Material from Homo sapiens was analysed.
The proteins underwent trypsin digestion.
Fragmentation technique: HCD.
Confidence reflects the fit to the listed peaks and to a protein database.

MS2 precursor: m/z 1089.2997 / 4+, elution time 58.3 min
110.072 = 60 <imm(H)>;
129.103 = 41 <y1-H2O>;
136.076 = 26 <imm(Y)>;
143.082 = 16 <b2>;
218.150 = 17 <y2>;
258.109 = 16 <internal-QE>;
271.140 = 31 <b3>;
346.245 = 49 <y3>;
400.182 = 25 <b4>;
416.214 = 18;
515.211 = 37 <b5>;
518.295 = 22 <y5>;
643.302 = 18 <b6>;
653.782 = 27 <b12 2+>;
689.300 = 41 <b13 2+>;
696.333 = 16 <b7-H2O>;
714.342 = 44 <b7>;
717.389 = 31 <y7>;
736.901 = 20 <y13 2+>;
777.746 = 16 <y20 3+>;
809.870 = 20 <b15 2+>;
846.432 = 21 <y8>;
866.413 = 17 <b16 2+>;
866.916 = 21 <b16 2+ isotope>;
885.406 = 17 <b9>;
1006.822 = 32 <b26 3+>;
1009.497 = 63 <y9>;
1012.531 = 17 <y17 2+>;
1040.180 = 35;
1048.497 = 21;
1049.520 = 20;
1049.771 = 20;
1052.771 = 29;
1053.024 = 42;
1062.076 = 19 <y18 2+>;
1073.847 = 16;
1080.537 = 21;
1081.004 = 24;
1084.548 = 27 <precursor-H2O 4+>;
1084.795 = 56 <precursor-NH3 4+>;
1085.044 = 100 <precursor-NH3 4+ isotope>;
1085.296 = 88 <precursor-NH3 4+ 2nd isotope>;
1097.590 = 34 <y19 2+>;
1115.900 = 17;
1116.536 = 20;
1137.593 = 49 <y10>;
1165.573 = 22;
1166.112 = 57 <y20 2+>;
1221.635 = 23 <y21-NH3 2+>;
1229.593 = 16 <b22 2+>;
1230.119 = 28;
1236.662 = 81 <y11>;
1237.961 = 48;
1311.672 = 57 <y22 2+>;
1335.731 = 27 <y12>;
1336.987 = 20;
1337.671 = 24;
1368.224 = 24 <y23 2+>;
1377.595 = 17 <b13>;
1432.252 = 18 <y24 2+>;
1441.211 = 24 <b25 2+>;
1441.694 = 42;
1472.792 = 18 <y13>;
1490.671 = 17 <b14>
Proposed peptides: {"AAQEDKAGNYEEALQLYQHAVQYFLHVVKYEAQGDKAK with an M+1 precursor": "90%"}
Mods: none; Bond coverage: 27 of 37; Source protein: Vacuolar protein sorting-associated protein 4B (VPS4B, O75351); Protein positions: 18-55; Protein's organism: Homo sapiens; Neutral mass: 4353.170 Da (M+1 peak); Order taken from the database: G8-N9, Y10-E12, Y17-Q18, Y23-L25, A32-Q33, G34-D35, A37-K38